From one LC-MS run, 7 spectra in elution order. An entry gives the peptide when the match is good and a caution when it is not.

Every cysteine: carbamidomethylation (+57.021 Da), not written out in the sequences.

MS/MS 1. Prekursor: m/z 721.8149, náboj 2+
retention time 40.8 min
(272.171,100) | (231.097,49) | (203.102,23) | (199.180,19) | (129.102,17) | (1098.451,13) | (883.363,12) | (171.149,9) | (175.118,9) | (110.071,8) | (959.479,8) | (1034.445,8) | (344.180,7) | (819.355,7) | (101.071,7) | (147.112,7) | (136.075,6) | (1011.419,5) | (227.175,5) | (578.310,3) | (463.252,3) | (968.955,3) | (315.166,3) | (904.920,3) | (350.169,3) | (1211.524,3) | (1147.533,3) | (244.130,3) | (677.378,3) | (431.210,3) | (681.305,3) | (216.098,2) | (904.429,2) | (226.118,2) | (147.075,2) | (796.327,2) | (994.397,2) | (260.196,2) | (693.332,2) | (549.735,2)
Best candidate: no reliable match
Precursor neutral mass: 1441.615 Da
Seems to contain ions of: TELSQSDM(+15.99)FDPR/2 at m/z 721.31, with 175.12 -> y1, 231.10 -> b2, 272.17 -> y2, 344.18 -> b3, 431.21 -> b4, 681.31 -> y5, 796.33 -> y6, 883.36 -> y7, 1011.42 -> y8, 1098.45 -> y9

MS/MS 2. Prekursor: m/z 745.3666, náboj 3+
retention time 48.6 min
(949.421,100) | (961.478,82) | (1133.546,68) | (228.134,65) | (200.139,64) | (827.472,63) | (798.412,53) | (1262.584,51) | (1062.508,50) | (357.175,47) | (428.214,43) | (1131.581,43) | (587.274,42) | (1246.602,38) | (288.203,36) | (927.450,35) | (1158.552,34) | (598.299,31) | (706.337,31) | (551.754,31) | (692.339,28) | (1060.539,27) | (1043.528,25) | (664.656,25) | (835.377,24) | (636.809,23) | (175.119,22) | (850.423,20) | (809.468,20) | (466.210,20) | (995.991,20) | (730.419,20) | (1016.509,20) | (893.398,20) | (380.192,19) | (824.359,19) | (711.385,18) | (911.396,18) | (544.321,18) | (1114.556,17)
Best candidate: unidentified
Precursor neutral mass: 2233.078 Da
Seems to contain ions of: LEHGYLHHDAVYSIYYPR/3 at m/z 745.03, with 175.12 -> y1, 380.19 -> b3, 598.30 -> y4, 711.39 -> y5, 798.41 -> y6, 850.42 -> b7, 961.48 -> y7, 1131.58 -> y9, 1246.60 -> y10

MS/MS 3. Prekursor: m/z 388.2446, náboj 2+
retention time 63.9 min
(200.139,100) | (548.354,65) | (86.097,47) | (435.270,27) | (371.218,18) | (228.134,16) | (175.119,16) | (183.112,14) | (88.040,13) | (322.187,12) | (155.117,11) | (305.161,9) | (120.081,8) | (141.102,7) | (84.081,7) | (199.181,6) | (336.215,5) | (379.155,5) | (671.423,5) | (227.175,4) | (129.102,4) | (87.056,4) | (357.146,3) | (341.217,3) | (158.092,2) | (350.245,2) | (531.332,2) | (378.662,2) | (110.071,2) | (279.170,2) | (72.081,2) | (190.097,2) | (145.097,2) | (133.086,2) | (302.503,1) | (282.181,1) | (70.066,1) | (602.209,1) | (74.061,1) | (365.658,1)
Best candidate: unassigned
Precursor neutral mass: 774.475 Da

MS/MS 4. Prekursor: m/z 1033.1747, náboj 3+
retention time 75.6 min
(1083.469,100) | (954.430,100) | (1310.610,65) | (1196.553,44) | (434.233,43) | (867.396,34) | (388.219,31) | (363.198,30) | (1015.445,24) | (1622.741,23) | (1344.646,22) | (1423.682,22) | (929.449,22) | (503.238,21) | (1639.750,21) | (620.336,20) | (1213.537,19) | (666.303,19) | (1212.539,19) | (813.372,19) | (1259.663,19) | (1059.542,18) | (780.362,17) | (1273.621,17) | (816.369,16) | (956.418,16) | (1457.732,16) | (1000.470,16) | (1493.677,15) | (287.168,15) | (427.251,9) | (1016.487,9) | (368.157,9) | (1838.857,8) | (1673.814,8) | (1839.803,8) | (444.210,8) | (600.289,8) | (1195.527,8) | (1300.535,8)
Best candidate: no confident match
Precursor neutral mass: 3096.502 Da
Seems to contain ions of: INKEDSELSSGLALSELNLESSCSVASTR/3 at m/z 1032.84, with 363.20 -> y3, 434.23 -> y4, 620.34 -> y6, 780.36 -> y7, 816.37 -> b7, 867.40 -> y8, 954.43 -> y9, 1016.49 -> b9, 1083.47 -> y10, 1196.55 -> y11, 1273.62 -> b12, 1423.68 -> y13, 1639.75 -> y15, 1673.81 -> b16

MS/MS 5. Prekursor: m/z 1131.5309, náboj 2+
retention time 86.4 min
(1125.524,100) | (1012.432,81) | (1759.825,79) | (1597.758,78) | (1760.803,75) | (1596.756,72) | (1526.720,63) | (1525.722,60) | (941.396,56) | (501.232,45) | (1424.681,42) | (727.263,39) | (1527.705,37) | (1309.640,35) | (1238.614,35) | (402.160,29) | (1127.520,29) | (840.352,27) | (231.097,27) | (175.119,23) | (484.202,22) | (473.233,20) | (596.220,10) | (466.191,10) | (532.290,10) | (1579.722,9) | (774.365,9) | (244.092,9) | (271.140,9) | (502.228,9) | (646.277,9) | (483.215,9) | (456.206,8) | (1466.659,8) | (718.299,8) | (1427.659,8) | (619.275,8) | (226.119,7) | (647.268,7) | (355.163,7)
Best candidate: unassigned
Precursor neutral mass: 2261.047 Da

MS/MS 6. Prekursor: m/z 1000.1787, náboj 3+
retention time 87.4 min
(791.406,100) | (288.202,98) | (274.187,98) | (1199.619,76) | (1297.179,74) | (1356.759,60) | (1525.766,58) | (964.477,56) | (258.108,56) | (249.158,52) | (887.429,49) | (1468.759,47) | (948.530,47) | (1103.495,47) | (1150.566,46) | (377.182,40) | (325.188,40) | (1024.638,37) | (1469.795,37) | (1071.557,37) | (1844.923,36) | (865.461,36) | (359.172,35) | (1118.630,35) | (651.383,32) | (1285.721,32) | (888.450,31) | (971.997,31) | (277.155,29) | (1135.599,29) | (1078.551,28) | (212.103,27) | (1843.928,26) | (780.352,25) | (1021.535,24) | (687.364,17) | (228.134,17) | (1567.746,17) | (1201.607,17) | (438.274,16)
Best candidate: no confident match
Precursor neutral mass: 2997.514 Da

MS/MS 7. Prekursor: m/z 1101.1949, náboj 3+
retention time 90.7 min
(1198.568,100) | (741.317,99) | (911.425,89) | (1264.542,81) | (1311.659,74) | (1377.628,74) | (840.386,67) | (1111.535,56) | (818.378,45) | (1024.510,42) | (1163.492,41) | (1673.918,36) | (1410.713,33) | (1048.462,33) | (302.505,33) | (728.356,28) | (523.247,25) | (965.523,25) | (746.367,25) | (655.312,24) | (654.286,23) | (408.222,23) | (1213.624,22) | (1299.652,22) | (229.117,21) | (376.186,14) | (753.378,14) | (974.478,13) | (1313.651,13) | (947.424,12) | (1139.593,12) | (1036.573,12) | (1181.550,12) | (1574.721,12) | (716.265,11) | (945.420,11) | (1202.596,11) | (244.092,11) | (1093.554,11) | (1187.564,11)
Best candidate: no confident match
Precursor neutral mass: 3300.563 Da

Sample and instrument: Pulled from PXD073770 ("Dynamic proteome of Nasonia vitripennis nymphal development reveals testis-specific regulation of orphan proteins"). Organism(s): Nasonia vitripennis. Protein cleavage by trypsin. The mass spectrometer was Q Exactive HF.